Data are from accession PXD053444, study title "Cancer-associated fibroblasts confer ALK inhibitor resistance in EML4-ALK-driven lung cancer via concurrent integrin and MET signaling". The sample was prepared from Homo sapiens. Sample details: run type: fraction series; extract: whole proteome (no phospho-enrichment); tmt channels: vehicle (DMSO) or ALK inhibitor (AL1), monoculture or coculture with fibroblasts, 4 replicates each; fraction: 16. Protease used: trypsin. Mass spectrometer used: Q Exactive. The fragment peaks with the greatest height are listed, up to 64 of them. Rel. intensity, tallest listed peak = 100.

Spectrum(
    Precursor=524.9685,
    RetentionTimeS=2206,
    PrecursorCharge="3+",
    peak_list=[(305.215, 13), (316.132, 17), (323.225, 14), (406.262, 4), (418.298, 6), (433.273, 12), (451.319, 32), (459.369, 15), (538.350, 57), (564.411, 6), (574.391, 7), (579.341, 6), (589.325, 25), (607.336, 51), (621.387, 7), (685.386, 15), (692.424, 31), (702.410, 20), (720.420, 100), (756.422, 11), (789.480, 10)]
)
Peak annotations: 451.32: y1 +K(tmtpro), 538.35: y2 +S, 685.39: y3 +M(ox), 756.42: y4 +A, 433.27: b1 +(tmtpro)-Q, 607.34: b3 +SS, 720.42: b4 +L, 621.39: y3-CH4SO, 789.48: y5-CH4SO, 589.33: b3-H2O, 702.41: b4-H2O, 579.34: a3, 692.42: a4, 316.13: internal PAM(ox), 305.22: tag ion
Likeliest peptide: (tmtpro)-QSSLPAM(ox)SK(tmtpro) [99%]
Mods: a TMTpro tag on the N-terminus, oxidation on M7 and a TMTpro tag on K9
Chemical formula: C55[13C]14H119N13[15N]4O21S
Matched intensity: 89%
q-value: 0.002
Source protein: Protein wntless homolog (WLS, Q5T9L3)
Location: 411-419
Precursor neutral mass: 1571.884 Da